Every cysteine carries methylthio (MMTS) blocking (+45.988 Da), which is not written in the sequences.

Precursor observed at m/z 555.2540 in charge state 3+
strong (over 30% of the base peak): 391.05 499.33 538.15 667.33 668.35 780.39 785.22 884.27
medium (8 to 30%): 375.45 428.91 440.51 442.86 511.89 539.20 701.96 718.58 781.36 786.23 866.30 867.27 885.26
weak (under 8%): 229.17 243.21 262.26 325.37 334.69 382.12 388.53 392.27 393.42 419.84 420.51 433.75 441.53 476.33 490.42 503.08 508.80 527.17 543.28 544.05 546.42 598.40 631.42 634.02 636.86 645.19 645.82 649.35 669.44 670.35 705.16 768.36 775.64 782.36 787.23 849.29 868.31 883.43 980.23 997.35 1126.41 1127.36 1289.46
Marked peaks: 229.17 [b2], 262.26 [y2], 375.45 [y3], 391.05 [y6++], 440.51 [y7++], 442.86 [b7++], 499.33 [b8++], 538.15 [y4], 539.20 [y4 M+1], 649.35 [y5-H2O], 667.33 [y5], 668.35 [y5 M+1], 701.96 [b11++], 718.58 [y11++], 780.39 [y6], 781.36 [y6 M+1], 785.22 [b6], 786.23 [b6 M+1], 866.30 [b7-H2O], 867.27 [b7-NH3], 868.31 [b7-NH3 M+1], 884.27 [b7], 885.26 [b7 M+1], 997.35 [b8], 1126.41 [b9], 1127.36 [b9 M+1], 1289.46 [b10]
Top candidate: NNYYDDVIEYLDK (high, 99%)
Theoretical neutral mass: 1662.7413 Da; Intensity explained: 84%; Bonds covered: 7 of 12; Protein: Flightin (BEMITA_LOCUS2896, A0A9P0A3G7); Position in protein: 82-94; Species: Bemisia tabaci; Measured neutral mass: 1662.740 Da

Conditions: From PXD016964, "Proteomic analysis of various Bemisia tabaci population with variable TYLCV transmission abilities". Sample species: Bemisia tabaci. The peptides come from proteins digested with trypsin. Which instrument? LTQ Orbitrap Velos. Low-resolution MS/MS; allow 0.5 m/z on fragment masses.